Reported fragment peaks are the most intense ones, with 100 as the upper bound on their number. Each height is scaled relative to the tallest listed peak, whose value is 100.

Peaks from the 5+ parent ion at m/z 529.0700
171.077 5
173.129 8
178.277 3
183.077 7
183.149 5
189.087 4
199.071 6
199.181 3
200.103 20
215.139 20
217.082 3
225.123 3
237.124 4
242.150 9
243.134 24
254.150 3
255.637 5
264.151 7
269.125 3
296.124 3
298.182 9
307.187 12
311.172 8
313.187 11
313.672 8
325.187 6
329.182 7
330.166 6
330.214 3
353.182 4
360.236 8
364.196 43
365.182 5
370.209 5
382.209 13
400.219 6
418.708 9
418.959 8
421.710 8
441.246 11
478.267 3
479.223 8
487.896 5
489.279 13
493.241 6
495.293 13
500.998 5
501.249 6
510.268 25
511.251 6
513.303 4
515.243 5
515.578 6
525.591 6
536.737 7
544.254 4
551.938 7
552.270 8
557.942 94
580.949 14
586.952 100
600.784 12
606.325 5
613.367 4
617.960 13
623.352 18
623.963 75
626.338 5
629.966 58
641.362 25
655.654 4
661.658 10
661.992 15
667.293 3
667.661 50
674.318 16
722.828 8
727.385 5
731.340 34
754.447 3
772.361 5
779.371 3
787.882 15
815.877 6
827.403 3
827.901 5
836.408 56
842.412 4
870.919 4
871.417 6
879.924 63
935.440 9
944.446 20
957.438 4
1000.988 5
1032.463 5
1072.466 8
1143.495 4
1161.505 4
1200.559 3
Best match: AQLQSIIESPLNFKDDDTHEGRK
Posterior probability: 0.99
Lower-ranked matches: none found
Modified residues: none
Molecular formula: C113H181N33O40
Theoretical neutral mass: 2640.3144 Da
Precursor mass error: -0.3 ppm
Intensity explained: 71%
Bonds covered: 18 of 22
Protein: DNA replication regulator SLD3 (SLD3, P53135)
Location: 614-636
Taxon: Saccharomyces cerevisiae
Observed mass: 2640.314 Da
Order not shown by the fragments: A1-Q2, S5-I6, G21-K23
Peaks accounted for:
360.236 → y(3)
489.279 → y(4)
626.338 → y(5)
313.672 → y(5)++
727.385 → y(6)
364.196 → y(6)++
243.134 → y(6)+++
842.412 → y(7)
421.710 → y(7)++
957.438 → y(8)
479.223 → y(8)++
1072.466 → y(9)
536.737 → y(9)++
1200.559 → y(10)
600.784 → y(10)++
674.318 → y(11)++
731.340 → y(12)++
487.896 → y(12)+++
787.882 → y(13)++
525.591 → y(13)+++
836.408 → y(14)++
557.942 → y(14)+++
879.924 → y(15)++
586.952 → y(15)+++
944.446 → y(16)++
629.966 → y(16)+++
1000.988 → y(17)++
667.661 → y(17)+++
200.103 → b(2)
313.187 → b(3)
441.246 → b(4)
641.362 → b(6)
754.447 → b(7)
722.828 → y(12)-NH3++
779.371 → y(13)-NH3++
827.403 → y(14)-H2O++
827.901 → y(14)-NH3++
870.919 → y(15)-H2O++
871.417 → y(15)-NH3++
935.440 → y(16)-H2O++
183.077 → b(2)-NH3
510.268 → b(5)-H2O
511.251 → b(5)-NH3
623.352 → b(6)-H2O
613.367 → a(6)
189.087 → int. ES-CO
199.071 → int. ES-H2O
217.082 → int. ES
242.150 → int. QL
311.172 → int. LQS-H2O
325.187 → int. PLN
329.182 → int. LQS
330.166 → int. IES
370.209 → int. QLQ

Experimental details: In terms of species, the sample is from Saccharomyces cerevisiae. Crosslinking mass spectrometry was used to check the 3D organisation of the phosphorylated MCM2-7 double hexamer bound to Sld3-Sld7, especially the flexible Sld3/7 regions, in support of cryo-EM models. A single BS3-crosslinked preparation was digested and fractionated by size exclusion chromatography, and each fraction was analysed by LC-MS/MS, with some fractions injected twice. Recorded for this sample: run type: fraction series; material: purified MCM2-7 double hexamer-Sld3/Sld7 protein complex; treatment: BS3 crosslinking; dose: 5 mM BS3; extract: tryptic peptides, size exclusion enriched crosslinked peptides; fraction: SEC fraction 8. Digestion of the proteins employed trypsin. Note that the instrument was Orbitrap Fusion Lumos.